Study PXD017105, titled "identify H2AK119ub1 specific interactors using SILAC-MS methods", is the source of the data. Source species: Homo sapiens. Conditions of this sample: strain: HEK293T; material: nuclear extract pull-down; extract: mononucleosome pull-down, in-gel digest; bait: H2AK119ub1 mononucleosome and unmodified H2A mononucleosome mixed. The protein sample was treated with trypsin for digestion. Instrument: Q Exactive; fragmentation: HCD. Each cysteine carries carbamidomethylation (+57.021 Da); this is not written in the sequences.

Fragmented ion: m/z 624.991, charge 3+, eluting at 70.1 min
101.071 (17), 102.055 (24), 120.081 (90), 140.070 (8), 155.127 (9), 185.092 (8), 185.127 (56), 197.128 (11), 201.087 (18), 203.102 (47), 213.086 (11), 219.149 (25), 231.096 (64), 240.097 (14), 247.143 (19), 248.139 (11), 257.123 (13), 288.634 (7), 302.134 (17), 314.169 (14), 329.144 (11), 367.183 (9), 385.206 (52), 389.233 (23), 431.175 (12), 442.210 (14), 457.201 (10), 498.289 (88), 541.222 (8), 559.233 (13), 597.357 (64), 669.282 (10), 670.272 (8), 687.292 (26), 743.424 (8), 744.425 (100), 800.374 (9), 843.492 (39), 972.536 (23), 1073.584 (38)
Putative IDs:
1) TEAEQQITEVFVLAER(+10.01) | 99%
Modified residues: a heavy SILAC label on R16
Calculated mass: 1871.9504 Da
Explained intensity: 88%
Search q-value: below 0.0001
Protein: Proliferation marker protein Ki-67 (MKI67, P46013)
Measured neutral mass: 1871.951 Da
Stretches of unproven order: T1-E2
Matched peaks: [(185.127, "y1 +R(+10.01)"), (314.169, "y2 +E"), (385.206, "y3 +A"), (498.289, "y4 +L"), (597.357, "y5 +V"), (744.425, "y6 +F"), (843.492, "y7 +V"), (972.536, "y8 +E"), (1073.584, "y9 +T"), (231.096, "b2 +TE"), (302.134, "b3 +A"), (431.175, "b4 +E"), (559.233, "b5 +Q"), (687.292, "b6 +Q"), (800.374, "b7 +I"), (213.086, "b2-H2O"), (541.222, "b5-H2O"), (669.282, "b6-H2O"), (203.102, "a2"), (201.087, "internal EA"), (219.149, "internal VF-CO"), (247.143, "internal VF"), (257.123, "internal QQ"), (329.144, "internal AEQ"), (457.201, "internal AEQQ"), (101.071, "imm Q"), (102.055, "imm E"), (120.081, "imm F")]